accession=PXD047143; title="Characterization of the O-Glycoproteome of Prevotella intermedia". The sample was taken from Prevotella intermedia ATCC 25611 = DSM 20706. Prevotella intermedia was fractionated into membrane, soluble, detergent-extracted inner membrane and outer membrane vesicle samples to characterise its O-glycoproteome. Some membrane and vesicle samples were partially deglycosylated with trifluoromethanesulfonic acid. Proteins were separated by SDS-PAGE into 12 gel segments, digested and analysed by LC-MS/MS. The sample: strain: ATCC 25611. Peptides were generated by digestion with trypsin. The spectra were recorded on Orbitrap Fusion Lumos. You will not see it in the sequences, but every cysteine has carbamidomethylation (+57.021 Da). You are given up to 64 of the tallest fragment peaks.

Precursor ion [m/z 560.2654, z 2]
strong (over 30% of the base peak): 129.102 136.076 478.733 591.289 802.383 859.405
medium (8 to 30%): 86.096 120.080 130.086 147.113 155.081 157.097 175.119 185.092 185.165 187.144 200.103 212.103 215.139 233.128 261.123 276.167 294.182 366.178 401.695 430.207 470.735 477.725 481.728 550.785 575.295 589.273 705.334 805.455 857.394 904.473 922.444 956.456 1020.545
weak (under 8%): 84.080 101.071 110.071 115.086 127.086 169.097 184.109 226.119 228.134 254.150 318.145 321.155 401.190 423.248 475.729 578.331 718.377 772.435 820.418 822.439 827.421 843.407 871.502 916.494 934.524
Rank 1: YPGPNPW[+31.9898]TR
Conf.: high, 90%
Formula: C51H70N14O15; Theoretical neutral mass: 1118.5145 Da; Precursor mass error: +1.6 ppm; Cleavages seen: 7 of 8; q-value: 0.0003
Matched peaks: internal PG-CO (127.086), immonium Y (136.076), internal PG (155.081), y1+ (175.119), internal PN-CO (184.109), internal PN (212.103), a2+ (233.128), b2+ (261.123), y2+ (276.167), b3+ (318.145), internal PGPN (366.178), y6++ (401.695), y7++ (430.207), y8++ (478.733), y4+ (591.289), y5+ (705.334), y6+ (802.383), y7+ (859.405), y8+ (956.456)